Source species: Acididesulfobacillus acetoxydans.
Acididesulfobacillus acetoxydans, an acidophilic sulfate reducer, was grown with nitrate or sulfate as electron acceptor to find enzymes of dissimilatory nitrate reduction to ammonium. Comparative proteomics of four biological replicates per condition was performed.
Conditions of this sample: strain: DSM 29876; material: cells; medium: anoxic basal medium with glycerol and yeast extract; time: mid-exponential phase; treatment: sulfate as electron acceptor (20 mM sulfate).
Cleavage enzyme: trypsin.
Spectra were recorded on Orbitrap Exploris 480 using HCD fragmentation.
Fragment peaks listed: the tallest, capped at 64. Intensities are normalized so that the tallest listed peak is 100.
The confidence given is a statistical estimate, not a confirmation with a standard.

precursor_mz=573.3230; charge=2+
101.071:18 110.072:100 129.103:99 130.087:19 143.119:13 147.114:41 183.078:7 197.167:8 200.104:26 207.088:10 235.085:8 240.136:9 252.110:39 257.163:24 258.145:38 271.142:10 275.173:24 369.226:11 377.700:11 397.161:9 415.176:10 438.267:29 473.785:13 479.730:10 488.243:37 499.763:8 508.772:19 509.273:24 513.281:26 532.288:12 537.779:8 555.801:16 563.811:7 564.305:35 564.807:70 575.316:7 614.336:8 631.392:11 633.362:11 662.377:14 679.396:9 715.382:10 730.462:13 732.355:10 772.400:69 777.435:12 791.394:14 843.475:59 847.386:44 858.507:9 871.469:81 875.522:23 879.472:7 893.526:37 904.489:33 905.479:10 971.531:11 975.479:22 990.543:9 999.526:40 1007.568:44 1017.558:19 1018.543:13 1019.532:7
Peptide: RGALDTTGVQK, probability 0.99
Calculated monoisotopic mass: 1144.6200 Da | Mass error: +10.0 ppm | Explained intensity: 44% | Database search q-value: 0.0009 | Measured neutral mass: 1144.631 Da
Peak labels:
mz,ion
129.103,y1-H2O
871.469,b9
564.807,p-NH3++
772.400,b8
843.475,a9
147.114,y1
999.526,b10
258.145,y2-NH3
513.281,b5
257.163,y2-H2O
275.173,y2
130.087,y1-NH3
101.071,immonium Q
971.531,y10-H2O
377.700,b8-H2O++
633.362,y6
715.382,b7
614.336,b6